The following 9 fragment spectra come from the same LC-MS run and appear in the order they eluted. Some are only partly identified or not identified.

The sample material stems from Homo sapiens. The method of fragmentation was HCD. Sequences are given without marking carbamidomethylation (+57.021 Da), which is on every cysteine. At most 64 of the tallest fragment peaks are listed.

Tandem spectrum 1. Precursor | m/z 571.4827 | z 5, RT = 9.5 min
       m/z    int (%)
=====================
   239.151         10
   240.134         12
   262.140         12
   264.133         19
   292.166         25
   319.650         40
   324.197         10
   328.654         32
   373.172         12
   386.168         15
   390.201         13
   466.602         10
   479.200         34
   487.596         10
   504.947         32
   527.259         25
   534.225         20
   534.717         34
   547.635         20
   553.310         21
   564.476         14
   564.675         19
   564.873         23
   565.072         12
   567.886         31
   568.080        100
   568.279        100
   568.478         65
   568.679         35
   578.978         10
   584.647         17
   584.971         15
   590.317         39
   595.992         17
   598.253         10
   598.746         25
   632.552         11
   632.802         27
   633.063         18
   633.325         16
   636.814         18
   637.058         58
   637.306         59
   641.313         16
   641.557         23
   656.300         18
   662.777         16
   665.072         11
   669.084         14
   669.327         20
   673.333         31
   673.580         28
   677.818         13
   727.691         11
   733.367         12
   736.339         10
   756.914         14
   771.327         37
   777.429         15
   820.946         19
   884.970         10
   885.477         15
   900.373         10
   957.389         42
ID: YKQKVEKVKHEDQQQGEDEHQDK
Estimated probability: 99%
Interpreted peaks:
262.140: y2
390.201: y3
527.259: y4
264.133: y4++
656.300: y5
328.654: y5++
771.327: y6
386.168: y6++
900.373: y7
957.389: y8
479.200: y8++
736.339: y18+++
292.166: b2
324.197: b5++
466.602: b11+++
756.914: b12++
504.947: b12+++
820.946: b13++
547.635: b13+++
884.970: b14++
590.317: b14+++
733.367: b18+++
373.172: y3-NH3
319.650: y5-H2O++
534.225: y9-H2O++
534.717: y9-NH3++
598.253: y10-H2O++
598.746: y10-NH3++
662.777: y11-NH3++
567.886: precursor-H2O^5
568.080: precursor-NH3^5
568.279: precursor-NH3^5 M+1
568.478: precursor-NH3^5 M+2
568.679: precursor-NH3^5 M+3
885.477: b14++ M+1

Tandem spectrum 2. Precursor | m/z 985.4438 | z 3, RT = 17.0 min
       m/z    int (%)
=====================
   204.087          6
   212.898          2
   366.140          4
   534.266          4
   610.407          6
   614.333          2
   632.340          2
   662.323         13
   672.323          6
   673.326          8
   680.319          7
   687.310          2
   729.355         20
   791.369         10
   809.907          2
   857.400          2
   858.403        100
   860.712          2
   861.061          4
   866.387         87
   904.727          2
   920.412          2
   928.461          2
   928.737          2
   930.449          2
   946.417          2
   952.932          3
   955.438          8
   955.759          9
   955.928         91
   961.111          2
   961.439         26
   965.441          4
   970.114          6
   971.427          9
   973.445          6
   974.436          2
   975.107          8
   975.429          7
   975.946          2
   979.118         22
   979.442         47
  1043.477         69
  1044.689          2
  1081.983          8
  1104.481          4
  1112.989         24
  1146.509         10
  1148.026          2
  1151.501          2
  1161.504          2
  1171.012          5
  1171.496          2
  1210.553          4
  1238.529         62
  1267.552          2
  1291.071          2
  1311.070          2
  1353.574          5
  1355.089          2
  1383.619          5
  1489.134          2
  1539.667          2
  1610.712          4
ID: AVADTRDQADGSRASVDSGSSEEQGGSSRA selected as M+1
Estimated probability: 90%
Interpreted peaks:
534.266: y6
662.323: y7
791.369: y8
920.412: y9
1151.501: y12
1238.529: y13
1353.574: y14
1539.667: y16
1610.712: y17
955.928: y20++
1112.989: y23++
904.727: y27+++
961.439: y29+++
614.333: b6
729.355: b7
928.461: b9
1043.477: b10
672.323: b13++
858.403: b17++
1081.983: b22++
1146.509: b23++
1210.553: b24++
1267.552: b26++
1311.070: b27++
1104.481: y23-NH3++
1161.504: y24-H2O++
1383.619: y28-NH3++
965.441: b20-NH3++
979.118: precursor-H2O+++
979.442: precursor-NH3+++

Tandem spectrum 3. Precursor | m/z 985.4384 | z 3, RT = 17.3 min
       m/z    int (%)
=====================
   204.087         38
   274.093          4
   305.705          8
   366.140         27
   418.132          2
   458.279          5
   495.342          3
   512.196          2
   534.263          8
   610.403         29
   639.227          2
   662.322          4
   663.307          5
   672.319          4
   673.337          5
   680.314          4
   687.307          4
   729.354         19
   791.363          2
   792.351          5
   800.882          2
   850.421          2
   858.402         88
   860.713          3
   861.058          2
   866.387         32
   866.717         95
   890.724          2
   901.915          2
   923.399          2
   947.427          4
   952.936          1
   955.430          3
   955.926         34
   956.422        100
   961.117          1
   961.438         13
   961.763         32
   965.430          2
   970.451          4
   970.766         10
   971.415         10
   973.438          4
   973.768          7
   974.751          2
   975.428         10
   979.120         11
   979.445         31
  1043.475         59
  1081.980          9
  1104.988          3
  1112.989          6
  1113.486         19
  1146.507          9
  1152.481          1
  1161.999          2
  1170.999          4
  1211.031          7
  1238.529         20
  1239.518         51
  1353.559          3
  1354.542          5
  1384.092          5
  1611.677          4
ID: AVADTRDQADGSRASVDSGSSEEQ[Deamidated]GGSSRA
Estimated probability: 90%
Interpreted peaks:
534.263: y6
663.307: y7
792.351: y8
1152.481: y12
1239.518: y13
1354.542: y14
1611.677: y17
956.422: y20++
1113.486: y23++
1170.999: y24++
961.763: y29+++
729.354: b7
1043.475: b10
672.319: b13++
800.882: b16++
858.402: b17++
901.915: b18++
1081.980: b22++
1146.507: b23++
1211.031: b24++
947.427: y20-H2O++
1161.999: y24-H2O++
1384.092: y28-NH3++
965.430: b20-NH3++
979.445: precursor-H2O+++

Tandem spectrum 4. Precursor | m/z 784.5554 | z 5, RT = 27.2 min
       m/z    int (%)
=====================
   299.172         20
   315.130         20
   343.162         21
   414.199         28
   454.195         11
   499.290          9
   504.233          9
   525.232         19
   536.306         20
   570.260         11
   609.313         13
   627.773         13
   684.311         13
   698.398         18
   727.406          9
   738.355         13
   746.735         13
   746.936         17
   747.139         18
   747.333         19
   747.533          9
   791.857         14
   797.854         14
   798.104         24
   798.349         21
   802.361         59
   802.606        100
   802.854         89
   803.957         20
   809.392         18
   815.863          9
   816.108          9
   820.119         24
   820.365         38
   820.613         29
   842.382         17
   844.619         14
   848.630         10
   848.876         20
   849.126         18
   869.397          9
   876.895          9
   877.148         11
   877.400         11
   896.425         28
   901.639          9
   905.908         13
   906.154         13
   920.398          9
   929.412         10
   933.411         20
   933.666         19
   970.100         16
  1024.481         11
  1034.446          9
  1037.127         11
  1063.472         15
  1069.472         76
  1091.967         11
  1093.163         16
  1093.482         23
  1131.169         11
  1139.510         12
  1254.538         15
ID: VAQDLNAPSDWDSRGKDSYETSQLDDQSAETHSHK selected as M+1
Estimated probability: 70%
Could also be: VAQDLN[Deamidated]APSDWDSRGKDSYETSQLDDQSAETHSHK [15%]
Interpreted peaks, assuming the first:
609.313: y5
738.355: y6
809.392: y7
896.425: y8
1024.481: y9
1139.510: y10
570.260: y10++
1254.538: y11
627.773: y11++
684.311: y12++
791.857: y14++
842.382: y15++
869.397: y23+++
1069.472: y28+++
1131.169: y30+++
299.172: b3
414.199: b4
1037.127: b28+++
504.233: y9-NH3++
315.130: int. AQD
343.162: int. DLN

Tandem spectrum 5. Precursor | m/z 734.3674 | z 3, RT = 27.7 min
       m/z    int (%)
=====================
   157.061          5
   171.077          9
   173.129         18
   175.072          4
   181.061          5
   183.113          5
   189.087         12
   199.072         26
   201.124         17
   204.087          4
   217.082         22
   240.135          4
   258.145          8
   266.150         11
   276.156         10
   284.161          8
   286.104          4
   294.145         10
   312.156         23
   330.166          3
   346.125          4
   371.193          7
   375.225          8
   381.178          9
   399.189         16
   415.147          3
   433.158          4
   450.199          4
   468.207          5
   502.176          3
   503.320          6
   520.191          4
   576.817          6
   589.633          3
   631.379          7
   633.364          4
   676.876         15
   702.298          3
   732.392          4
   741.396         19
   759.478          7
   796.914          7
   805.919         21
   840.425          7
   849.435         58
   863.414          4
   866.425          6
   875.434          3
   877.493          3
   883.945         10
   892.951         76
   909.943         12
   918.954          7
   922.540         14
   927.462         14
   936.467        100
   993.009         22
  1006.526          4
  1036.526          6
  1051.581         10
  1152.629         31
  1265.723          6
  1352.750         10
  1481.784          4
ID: ESLSSSEESITEYKQKVEK
Estimated probability: 99%
Interpreted peaks:
276.156: y2
375.225: y3
503.320: y4
631.379: y5
759.478: y6
922.540: y7
1051.581: y8
1152.629: y9
576.817: y9++
1265.723: y10
633.364: y10++
1352.750: y11
676.876: y11++
1481.784: y12
741.396: y12++
805.919: y13++
849.435: y14++
892.951: y15++
936.467: y16++
993.009: y17++
1036.526: y18++
217.082: b2
330.166: b3
258.145: y2-H2O
732.392: y12-H2O++
796.914: y13-H2O++
840.425: y14-H2O++
883.945: y15-H2O++
927.462: y16-H2O++
199.072: b2-H2O
312.156: b3-H2O
399.189: b4-H2O
702.298: b7-H2O
189.087: a2
157.061: int. SS-H2O
173.129: int. SL-CO
175.072: int. SS
183.113: int. SL-H2O
201.124: int. SL
346.125: int. SEE
433.158: int. SSEE

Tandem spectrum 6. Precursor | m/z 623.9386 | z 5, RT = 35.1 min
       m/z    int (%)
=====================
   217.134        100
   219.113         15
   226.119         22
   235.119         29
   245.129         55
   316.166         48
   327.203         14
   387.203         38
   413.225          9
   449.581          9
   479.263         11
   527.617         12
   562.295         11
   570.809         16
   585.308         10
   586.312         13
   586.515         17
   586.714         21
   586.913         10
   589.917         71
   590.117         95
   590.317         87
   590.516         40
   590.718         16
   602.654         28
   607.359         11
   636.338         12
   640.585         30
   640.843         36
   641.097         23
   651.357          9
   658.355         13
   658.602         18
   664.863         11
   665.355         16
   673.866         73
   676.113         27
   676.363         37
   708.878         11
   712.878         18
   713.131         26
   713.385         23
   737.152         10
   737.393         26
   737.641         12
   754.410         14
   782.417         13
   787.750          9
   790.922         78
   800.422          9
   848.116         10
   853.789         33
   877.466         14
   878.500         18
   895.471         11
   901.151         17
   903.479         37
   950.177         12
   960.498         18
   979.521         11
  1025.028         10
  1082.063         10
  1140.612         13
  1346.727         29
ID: GIPFAAPTKALENPQPHPGWQGTLKAKNF
Estimated probability: 90%
Interpreted peaks:
479.263: y4
607.359: y5
1346.727: y12
673.866: y12++
449.581: y12+++
790.922: y14++
527.617: y14+++
903.479: y16++
602.654: y16+++
960.498: y17++
1025.028: y18++
787.750: y21+++
853.789: y23+++
877.466: y24+++
901.151: y25+++
950.177: y26+++
589.917: y27^5
664.863: y12-H2O++
665.355: y12-NH3++
782.417: y14-NH3++
737.393: b8-H2O
316.166: int. PFA
327.203: int. PTK
387.203: int. PFAA
585.308: int. PFAAPT
590.117: y27^5 M+1
590.317: y27^5 M+2
590.516: y27^5 M+3

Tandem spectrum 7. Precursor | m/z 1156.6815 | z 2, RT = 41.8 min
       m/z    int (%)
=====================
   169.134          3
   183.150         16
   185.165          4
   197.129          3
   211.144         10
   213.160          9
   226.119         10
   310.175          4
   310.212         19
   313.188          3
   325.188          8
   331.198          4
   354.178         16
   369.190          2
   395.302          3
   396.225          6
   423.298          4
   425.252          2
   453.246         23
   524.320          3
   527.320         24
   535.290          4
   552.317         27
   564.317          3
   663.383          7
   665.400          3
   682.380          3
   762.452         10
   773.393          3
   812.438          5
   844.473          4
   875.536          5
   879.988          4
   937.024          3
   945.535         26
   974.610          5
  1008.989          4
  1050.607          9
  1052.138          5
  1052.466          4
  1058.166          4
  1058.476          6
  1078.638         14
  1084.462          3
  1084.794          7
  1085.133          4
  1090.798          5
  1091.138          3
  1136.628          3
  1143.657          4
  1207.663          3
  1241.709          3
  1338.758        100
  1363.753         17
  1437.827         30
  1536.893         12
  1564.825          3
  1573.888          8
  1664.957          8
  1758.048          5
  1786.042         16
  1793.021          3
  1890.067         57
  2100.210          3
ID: VLPIPQQVVPYPQRAVPVQAL
Estimated probability: 99%
Interpreted peaks:
331.198: y3
527.320: y5
1078.638: y10
1241.709: y11
1338.758: y12
1437.827: y13
1536.893: y14
1664.957: y15
1793.021: y16
1890.067: y17
945.535: y17++
2100.210: y19
1050.607: y19++
213.160: b2
310.212: b3
423.298: b4
875.536: b8
974.610: b9
1786.042: b16
1091.138: b20++
313.188: y3-H2O
937.024: y17-NH3++
185.165: a2
395.302: a4
1758.048: a16
169.134: int. VP-CO
183.150: int. LP-CO
197.129: int. VP
211.144: int. LP
226.119: int. PQ
325.188: int. PVQ
354.178: int. PQQ
396.225: int. PVQA
453.246: int. PQQV
552.317: int. PQQVV
564.317: int. PIPQQ
663.383: int. PIPQQV

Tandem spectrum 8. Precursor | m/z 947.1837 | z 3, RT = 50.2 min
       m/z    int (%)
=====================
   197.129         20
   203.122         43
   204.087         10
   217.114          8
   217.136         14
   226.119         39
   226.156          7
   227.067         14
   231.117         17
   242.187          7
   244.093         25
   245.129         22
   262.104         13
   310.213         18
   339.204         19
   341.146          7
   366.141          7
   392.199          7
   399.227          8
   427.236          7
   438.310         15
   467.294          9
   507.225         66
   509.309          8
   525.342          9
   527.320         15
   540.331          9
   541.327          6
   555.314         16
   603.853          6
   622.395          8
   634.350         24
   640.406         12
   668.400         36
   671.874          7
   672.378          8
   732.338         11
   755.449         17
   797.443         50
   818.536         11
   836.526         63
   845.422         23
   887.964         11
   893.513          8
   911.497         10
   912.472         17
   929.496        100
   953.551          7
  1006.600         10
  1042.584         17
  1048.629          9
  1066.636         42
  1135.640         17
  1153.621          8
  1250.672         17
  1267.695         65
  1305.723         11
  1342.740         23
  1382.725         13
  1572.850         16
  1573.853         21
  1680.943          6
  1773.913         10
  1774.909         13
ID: VMPVLKSPTIPFFDPQIPKLTDLEN
Estimated probability: 90%
Interpreted peaks:
262.104: y2
929.496: y8
1042.584: y9
1267.695: y11
634.350: y11++
1382.725: y12
1773.913: y15
231.117: b2
427.236: b4
755.449: b7
953.551: b9
1066.636: b10
1572.850: b14
244.093: y2-H2O
912.472: y8-NH3
1153.621: y10-NH3
1250.672: y11-NH3
1048.629: b10-H2O
203.122: a2
197.129: int. PV
217.136: int. PF-CO
226.119: int. PQ
226.156: int. PK
242.187: int. LK
245.129: int. PF
310.213: int. PVL
339.204: int. PQI
341.146: int. DPQ
392.199: int. PFF
399.227: int. SPTI
438.310: int. PVLK
507.225: int. PFFD
525.342: int. PVLKS
555.314: int. PKLTD
622.395: int. PVLKSP
668.400: int. PKLTDL
732.338: int. PFFDPQ
1573.853: b14 M+1
1774.909: y15 M+1

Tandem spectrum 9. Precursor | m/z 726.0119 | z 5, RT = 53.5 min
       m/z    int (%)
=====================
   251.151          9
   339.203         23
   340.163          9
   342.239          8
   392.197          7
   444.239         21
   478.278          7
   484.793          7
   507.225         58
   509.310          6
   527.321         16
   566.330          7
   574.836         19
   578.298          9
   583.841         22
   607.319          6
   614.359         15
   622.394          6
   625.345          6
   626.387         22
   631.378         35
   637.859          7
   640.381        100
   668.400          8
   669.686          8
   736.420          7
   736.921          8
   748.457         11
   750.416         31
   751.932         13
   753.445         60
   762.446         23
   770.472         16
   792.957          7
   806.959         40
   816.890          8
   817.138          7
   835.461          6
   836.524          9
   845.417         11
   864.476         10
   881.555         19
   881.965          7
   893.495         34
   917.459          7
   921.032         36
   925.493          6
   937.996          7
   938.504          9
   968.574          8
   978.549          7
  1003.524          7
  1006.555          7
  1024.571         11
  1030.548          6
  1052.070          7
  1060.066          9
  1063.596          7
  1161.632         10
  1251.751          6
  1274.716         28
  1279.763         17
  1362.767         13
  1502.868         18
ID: GRVMPVLKSPTIPFFDPQIPKLTDLENLHLPL
Estimated probability: 90%
Interpreted peaks:
342.239: y3
835.461: y7
1063.596: y9
1502.868: y13
751.932: y13++
921.032: y16++
614.359: y16+++
978.549: y17++
1052.070: y18++
444.239: b4
753.445: b7
881.555: b8
968.574: b9
484.793: b9++
583.841: b11++
1279.763: b12
640.381: b12++
762.446: b14++
893.495: b16++
736.420: b7-NH3
574.836: b11-H2O++
631.378: b12-H2O++
251.151: int. LH
339.203: int. PQI
392.197: int. PFF
478.278: int. NLHL
507.225: int. PFFD
622.394: int. PVLKSP
668.400: int. PKLTDL